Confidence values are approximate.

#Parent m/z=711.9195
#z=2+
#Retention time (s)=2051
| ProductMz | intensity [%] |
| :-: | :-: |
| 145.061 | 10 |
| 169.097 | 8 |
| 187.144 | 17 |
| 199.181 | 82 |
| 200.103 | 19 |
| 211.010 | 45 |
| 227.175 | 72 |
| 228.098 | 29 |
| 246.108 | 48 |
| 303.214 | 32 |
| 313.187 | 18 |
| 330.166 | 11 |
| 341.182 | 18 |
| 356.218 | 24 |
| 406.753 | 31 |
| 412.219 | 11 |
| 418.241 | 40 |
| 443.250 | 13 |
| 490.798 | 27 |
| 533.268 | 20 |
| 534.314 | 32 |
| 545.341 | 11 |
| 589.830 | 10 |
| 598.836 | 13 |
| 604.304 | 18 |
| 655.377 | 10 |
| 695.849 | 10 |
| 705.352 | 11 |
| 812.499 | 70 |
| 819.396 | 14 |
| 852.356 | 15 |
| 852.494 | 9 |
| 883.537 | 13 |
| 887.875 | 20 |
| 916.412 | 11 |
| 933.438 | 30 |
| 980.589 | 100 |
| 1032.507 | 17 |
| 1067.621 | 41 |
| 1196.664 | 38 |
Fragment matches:
- internal PA, 169.097
- a2, 199.181
- b2, 227.175
- y2, 303.214
- internal LES, 330.166
- b3, 356.218
- y7^2, 406.753
- b4, 443.250
- y9^2, 490.798
- y10^2, 534.314
- y4, 545.341
- y11-H2O^2, 589.830
- y11^2, 598.836
- y12^2, 655.377
- y7, 812.499
- y8, 883.537
- y9, 980.589
- y10, 1067.621
- y11, 1196.664
Hits: {"LLESPAPGIIERK": 0.99}
Formula: C64H111N17O19 | Monoisotopic mass: 1421.8242 Da | Precursor error: +0.2 ppm | Share of listed intensity explained: 60% | Backbone bonds with an ion: 8 of 12 | Species: Synechocystis sp.

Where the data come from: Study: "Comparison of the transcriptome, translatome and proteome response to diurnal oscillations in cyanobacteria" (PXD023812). This sample is of Synechocystis sp. PCC 6803 substr. GT-I origin. Conditions of this sample: strain: PCC 6803 substrain GT-I; material: cells; medium: BG-11; setting: turbidostat photobioreactor, artificial day-night light regime, 7% CO2. Proteins were cut into peptides with trypsin. Mass spectrometer: Q Exactive HF. Fragmentation method: HCD.